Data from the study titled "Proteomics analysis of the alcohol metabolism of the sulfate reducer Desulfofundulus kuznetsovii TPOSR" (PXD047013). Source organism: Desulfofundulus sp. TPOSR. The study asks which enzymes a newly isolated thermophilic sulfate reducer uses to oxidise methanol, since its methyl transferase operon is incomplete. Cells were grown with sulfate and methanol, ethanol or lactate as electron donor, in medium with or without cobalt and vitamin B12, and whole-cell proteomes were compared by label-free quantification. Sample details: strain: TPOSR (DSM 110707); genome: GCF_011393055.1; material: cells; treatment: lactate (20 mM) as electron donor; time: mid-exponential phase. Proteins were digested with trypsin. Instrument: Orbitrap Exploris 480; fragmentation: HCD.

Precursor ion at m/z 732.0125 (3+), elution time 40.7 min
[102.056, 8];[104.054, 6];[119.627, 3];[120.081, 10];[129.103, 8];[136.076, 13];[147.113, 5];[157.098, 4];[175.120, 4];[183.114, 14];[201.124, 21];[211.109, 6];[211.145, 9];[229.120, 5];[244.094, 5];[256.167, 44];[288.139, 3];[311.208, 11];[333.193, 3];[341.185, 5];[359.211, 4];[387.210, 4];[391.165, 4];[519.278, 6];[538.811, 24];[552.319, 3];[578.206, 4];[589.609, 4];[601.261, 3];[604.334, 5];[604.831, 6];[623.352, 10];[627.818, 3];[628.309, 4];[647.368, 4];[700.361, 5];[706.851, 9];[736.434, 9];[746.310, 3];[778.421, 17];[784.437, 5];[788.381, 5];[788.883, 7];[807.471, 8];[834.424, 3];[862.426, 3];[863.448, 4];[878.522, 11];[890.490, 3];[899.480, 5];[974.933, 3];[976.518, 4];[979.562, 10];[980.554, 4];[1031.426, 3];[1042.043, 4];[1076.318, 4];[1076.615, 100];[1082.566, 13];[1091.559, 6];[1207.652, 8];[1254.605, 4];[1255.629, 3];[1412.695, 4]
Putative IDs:
  EVENFYSAYDLSEKWWK (firm)
Chemical formula: C104H140N22O31
Monoisotopic mass: 2193.0055 Da
Explained intensity: 27%
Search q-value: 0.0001
Protein: SEC-C motif-containing protein (SAMN02745219_03519, A0A1M6MT38)
Precursor neutral mass: 2193.016 Da
Stretches of unproven order: E1-V2, E3-F5, S7-A8, S12-E13
Ion assignments: y1 (147.11), y2 (333.19), y3 (519.28), y4 (647.37), y6 (863.45), y7 (976.52), y8 (1091.56), y9 (1254.61), y9 2+ (627.82), y11 (1412.70), y11 2+ (706.85), y12 2+ (788.38), b2 (229.12), y1-H2O (129.10), y15-NH3 2+ (974.93), b2-H2O (211.11), b5-H2O (601.26), a1 (102.06), a2 (201.12), internal ENF (391.17), immonium F (120.08), immonium Y (136.08), y12 2+ isotope (788.88)